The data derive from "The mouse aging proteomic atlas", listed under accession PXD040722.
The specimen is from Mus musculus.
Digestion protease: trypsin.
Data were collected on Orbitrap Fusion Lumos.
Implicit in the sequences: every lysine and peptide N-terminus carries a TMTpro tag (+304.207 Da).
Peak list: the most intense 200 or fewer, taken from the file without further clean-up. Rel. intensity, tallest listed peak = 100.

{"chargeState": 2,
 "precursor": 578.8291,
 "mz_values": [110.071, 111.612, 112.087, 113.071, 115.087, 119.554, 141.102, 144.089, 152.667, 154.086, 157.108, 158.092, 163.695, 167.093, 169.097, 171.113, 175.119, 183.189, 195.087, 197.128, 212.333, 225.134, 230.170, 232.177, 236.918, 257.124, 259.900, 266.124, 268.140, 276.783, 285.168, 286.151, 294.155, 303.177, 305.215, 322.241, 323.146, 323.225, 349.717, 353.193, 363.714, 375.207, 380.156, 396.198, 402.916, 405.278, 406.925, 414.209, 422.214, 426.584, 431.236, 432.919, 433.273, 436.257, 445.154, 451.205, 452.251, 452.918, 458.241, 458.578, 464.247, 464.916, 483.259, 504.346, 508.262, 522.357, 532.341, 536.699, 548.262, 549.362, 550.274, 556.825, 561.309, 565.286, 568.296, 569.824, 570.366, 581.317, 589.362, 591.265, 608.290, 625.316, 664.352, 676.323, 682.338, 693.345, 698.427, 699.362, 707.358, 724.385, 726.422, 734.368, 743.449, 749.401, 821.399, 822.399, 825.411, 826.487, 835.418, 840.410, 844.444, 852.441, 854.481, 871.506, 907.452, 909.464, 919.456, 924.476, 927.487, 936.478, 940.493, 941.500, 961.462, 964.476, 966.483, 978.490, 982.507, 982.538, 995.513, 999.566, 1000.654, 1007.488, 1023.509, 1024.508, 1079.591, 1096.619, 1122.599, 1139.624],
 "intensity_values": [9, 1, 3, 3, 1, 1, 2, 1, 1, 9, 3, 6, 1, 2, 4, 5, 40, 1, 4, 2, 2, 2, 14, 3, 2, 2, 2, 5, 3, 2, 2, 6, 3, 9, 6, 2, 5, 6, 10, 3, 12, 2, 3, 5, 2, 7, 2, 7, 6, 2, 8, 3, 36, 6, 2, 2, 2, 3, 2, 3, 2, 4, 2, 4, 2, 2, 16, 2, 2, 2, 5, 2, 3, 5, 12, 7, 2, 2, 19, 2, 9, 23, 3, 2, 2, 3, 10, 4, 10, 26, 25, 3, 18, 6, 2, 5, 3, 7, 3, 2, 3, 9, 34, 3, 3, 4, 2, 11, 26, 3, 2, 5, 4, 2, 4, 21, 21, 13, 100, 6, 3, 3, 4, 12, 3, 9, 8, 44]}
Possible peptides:
1. QVGHQQR | 0.99
Mass error: +0.3 ppm; Cleavages seen: 6 of 6; Protein's organism: Mus musculus; Precursor neutral mass: 1155.644 Da
Ions assigned: {"110.071": "imm(H)", "112.087": "imm(R-NH3)", "157.108": "y1-H2O", "158.092": "y1-NH3", "175.119": "y1", "285.168": "y2-H2O", "286.151": "y2-NH3", "294.155": "int. VGH", "303.177": "y2", "305.215": "tag ion", "323.146": "int. GHQ", "363.714": "b4²⁺", "405.278": "a1", "414.209": "y3-NH3", "422.214": "int. VGHQ", "431.236": "y3", "433.273": "b1", "451.205": "int. GHQQ", "483.259": "b6-NH3²⁺", "504.346": "a2", "532.341": "b2", "568.296": "y4", "569.824": "precursor-H2O²⁺", "589.362": "b3", "608.290": "y5-NH3", "625.316": "y5", "698.427": "a4", "707.358": "y6-NH3", "724.385": "y6", "726.422": "b4", "826.487": "a5", "854.481": "b5", "982.538": "b6"}